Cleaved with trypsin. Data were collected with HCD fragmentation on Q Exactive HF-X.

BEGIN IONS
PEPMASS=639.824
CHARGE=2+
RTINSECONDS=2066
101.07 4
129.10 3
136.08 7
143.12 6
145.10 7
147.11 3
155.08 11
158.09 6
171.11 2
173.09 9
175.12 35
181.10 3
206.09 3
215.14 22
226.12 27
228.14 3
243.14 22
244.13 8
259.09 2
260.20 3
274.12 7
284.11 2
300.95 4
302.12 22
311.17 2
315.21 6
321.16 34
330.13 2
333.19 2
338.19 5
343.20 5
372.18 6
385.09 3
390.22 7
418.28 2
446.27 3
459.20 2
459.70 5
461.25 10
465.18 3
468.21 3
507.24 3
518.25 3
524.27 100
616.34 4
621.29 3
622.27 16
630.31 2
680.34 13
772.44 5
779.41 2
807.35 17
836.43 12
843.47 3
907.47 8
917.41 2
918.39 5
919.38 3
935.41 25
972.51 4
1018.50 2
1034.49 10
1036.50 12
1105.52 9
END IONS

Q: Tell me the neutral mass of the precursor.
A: Evaluating 2 × (m/z − 1.00728) gives 1277.633 Da.

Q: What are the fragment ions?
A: 129.10: y1-H2O | 147.11: y1 | 215.14: a2 | 243.14: b2 | 260.20: y2 | 372.18: b3 | 446.27: y4 | 616.34: y6-CH4SO | 680.34: y6 | 779.41: y7 | 836.43: y8 | 843.47: y9-CH4SO | 907.47: y9 | 972.51: y10-CH4SO | 1018.50: y10-H2O | 1036.50: y10

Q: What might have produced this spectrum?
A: LEEAGVSM[Oxidation]GEIK (very high, 99%)

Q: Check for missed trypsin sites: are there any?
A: No.

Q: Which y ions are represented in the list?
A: y1, y2, y4, y6, y7, y8, y9 and y10.

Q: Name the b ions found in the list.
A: b2 and b3.

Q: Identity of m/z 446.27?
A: The peak at m/z 446.27 comes from y4, that is, the last 4 residues (GEIK), charge 1+.